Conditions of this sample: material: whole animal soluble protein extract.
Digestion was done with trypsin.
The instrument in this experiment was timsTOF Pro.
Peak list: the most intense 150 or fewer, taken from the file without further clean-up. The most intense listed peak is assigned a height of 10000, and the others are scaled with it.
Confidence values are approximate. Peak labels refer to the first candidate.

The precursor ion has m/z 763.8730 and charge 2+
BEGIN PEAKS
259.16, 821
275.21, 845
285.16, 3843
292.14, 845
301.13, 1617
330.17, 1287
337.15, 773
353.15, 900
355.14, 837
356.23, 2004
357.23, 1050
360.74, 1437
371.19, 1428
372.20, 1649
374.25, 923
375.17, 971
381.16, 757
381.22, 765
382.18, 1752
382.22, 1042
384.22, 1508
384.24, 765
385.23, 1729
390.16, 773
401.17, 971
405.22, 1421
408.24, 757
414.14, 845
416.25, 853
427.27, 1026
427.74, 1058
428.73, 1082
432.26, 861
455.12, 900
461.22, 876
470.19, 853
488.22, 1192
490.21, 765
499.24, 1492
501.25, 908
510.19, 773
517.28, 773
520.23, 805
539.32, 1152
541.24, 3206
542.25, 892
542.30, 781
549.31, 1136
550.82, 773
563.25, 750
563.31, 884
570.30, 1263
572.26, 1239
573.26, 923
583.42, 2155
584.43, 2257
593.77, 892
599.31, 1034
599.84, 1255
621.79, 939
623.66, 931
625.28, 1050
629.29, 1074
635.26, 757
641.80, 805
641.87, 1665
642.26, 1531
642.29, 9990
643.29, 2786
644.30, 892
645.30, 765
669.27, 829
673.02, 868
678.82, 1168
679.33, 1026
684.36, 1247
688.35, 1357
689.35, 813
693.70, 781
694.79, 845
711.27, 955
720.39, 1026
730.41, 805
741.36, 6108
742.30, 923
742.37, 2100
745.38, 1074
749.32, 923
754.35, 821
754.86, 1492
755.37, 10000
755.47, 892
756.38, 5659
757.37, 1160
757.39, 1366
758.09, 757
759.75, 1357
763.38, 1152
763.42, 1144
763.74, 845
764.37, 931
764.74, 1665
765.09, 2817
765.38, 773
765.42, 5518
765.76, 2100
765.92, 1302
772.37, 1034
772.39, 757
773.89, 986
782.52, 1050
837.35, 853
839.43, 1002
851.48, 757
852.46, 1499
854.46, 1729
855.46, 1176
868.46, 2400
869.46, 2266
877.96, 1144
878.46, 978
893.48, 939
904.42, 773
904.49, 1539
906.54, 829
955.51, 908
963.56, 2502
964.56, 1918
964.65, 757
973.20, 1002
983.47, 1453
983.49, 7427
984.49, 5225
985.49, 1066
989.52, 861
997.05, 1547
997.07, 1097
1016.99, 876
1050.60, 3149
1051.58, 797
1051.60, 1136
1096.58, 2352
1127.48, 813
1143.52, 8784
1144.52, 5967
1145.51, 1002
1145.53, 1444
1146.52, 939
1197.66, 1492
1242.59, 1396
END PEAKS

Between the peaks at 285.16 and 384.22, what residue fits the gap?
The match is valine (V): gap 99.06, residue mass 99.07.

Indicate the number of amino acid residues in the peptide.
13 residues long.

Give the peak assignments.
- 285.16: b3+
- 356.23: a4+
- 357.23: a4+ isotope
- 375.17: internal ITC[Carbamidomethyl]
- 381.22: y3+
- 384.22: b4+
- 488.22: internal VC[Carbamidomethyl]DI
- 541.24: y4+
- 542.25: y4+ isotope
- 563.25: y9-H2O++
- 572.26: y9++
- 621.79: y10++
- 642.26: b6-NH3+
- 642.29: y5+
- 643.29: y5+ isotope
- 644.30: y5+ 2nd isotope
- 645.30: y5+ 3rd isotope
- 678.82: y11++
- 754.35: b7-H2O+
- 754.86: p-H2O++
- 755.37: y6+
- 772.37: b7+
- 868.46: y7+
- 983.49: y8+
- 984.49: y8+ isotope
- 985.49: y8+ 2nd isotope
- 1143.52: y9+
- 1144.52: y9+ isotope
- 1242.59: y10+

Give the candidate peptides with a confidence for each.
GLNVC[Carbamidomethyl]DIITC[Carbamidomethyl]YAK [0.99]

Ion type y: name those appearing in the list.
y3, y4, y5, y6, y7, y8, y9, y10 and y11.

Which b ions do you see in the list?
b3, b4 and b7.

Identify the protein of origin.
Uncharacterized protein (BJG266_LOCUS32328, A0A815DTI2, Adineta steineri), residues 260 to 272; number of other genes with the same peptide: 3.